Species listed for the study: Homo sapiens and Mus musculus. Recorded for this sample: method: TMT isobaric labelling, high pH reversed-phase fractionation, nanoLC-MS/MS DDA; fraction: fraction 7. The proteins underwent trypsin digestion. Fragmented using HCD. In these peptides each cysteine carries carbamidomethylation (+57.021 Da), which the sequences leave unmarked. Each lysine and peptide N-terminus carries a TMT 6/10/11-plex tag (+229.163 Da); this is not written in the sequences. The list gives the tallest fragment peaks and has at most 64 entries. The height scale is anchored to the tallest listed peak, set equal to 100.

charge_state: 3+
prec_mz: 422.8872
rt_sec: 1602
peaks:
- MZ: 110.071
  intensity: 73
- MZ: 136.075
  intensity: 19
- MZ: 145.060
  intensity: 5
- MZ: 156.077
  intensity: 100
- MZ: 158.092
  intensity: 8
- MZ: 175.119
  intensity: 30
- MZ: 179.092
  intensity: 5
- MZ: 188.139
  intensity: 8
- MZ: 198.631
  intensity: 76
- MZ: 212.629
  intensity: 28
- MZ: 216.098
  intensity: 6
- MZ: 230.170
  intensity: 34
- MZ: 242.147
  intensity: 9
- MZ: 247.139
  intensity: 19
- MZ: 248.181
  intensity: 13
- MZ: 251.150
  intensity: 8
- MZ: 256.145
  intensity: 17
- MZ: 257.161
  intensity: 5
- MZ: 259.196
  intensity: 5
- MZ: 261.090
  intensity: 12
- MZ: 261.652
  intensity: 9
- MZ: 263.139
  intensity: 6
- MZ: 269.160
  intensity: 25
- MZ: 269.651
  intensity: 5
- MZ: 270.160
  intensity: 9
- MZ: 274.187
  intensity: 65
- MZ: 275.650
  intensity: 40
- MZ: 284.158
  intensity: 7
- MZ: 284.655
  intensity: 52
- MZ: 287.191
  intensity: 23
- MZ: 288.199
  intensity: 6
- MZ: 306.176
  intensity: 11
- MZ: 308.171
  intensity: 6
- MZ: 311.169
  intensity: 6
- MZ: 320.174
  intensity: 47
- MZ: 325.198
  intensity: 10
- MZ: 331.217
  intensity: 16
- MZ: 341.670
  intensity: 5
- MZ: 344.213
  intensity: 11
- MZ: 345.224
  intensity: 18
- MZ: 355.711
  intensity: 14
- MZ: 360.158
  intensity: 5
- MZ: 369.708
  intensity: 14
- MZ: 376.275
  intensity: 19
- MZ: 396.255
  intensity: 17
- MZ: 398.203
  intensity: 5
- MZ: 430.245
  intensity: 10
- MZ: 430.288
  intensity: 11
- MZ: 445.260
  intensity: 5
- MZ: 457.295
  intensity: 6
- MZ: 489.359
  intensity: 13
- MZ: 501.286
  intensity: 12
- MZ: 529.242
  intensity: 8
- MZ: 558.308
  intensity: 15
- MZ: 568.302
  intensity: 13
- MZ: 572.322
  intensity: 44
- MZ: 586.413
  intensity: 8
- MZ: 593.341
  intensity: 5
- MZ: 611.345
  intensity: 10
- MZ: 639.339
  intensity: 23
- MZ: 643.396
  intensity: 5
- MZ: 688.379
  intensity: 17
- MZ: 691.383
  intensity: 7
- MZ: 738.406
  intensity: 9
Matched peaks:
- imm H, 110.071
- int. SG, 145.060
- y1, 156.077
- b2²⁺, 212.629
- int. SGA, 216.098
- whole tag, 230.170
- b3-H2O²⁺, 247.139
- y2-H2O, 251.150
- b3²⁺, 256.145
- a1, 259.196
- int. ME, 261.090
- y2, 269.160
- b4-H2O²⁺, 275.650
- b4²⁺, 284.655
- b1, 287.191
- b5-H2O²⁺, 311.169
- b5²⁺, 320.174
- int. VME, 360.158
- b6²⁺, 369.708
- a2, 396.255
- y3, 398.203
- y4, 529.242
- b4, 568.302
- a5, 611.345
- b5, 639.339
- b6, 738.406
Top hit: GHSGAVMELH
Confidence: 99%
Calculated mass: 1265.6389 Da
Backbone bonds with an ion: 9 of 9
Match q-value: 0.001
Specificity: one end was not made by the enzyme
Order not fixed by the main ion series: none